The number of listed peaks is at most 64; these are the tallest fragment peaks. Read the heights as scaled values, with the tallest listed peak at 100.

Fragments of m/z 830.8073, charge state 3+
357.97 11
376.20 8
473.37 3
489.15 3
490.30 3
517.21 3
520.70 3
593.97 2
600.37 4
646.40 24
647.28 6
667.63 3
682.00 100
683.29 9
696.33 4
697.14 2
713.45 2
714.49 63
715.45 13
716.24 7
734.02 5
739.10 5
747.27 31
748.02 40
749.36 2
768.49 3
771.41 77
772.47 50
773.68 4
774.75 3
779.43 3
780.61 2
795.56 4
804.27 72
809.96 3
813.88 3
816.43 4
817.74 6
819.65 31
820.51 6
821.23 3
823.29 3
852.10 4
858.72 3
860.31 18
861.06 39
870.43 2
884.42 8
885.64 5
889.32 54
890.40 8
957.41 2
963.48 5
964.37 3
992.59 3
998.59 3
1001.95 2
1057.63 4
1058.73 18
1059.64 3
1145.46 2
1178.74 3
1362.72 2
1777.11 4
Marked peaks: {"b11 2+": 682.00, "y5": 771.41, "b13 2+": 804.27, "y4": 714.49, "b15 2+": 889.32, "y5 isotope": 772.47, "b12 2+": 747.27, "b10 2+": 646.40, "b14 2+": 860.31, "y6": 884.42, "y1": 376.20, "b7": 963.48, "b6": 816.43, "y4-H2O": 696.33, "y2": 489.15, "b7 isotope": 964.37, "b17-H2O 2+": 992.59, "b11": 1362.72}
Best candidate: [TMT6plex]-EGALDTFSQIAMLLGPQLK[TMT6plex]
P(correct): 0.99
Calculated mass: 2489.3969 Da | Protein: Ran-binding protein 6 (PAPYR_8082, A0ABQ8UEQ8) | Location: 214-232 | Measured neutral mass: 2489.400 Da

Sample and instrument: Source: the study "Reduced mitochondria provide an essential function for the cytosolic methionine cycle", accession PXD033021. Species of origin: Paratrimastix pyriformis. Sample details: material: cells; tmt channels: differential centrifugation subcellular fractions (LOPIT). Peptides were generated by digestion with trypsin. Note that the data were acquired on Orbitrap Fusion with CID fragmentation. Fragments were measured at unit resolution, so match them within 0.5 m/z.